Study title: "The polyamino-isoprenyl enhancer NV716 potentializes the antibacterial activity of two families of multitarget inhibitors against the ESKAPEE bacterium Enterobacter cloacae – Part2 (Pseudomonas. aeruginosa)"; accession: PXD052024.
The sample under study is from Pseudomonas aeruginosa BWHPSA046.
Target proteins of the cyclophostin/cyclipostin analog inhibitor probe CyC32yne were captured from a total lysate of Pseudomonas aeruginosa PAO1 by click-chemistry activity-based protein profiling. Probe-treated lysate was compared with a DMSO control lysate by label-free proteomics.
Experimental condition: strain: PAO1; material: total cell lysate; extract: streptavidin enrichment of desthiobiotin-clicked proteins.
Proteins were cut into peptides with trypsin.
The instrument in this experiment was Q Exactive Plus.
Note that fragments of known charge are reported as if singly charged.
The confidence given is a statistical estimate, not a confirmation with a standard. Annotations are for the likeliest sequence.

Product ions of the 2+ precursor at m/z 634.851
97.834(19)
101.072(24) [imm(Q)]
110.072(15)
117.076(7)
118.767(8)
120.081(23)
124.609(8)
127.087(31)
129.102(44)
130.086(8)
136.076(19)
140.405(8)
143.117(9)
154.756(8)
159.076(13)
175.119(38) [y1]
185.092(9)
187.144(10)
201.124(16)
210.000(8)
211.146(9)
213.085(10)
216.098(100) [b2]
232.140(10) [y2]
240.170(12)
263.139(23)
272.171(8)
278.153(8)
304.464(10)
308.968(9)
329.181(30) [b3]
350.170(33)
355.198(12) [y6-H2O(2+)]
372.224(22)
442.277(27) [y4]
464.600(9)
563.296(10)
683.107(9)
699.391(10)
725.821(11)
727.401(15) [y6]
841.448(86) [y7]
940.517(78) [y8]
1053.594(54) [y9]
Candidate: SQIVND[Carbamidomethyl]LPLGR (confidence 0.75)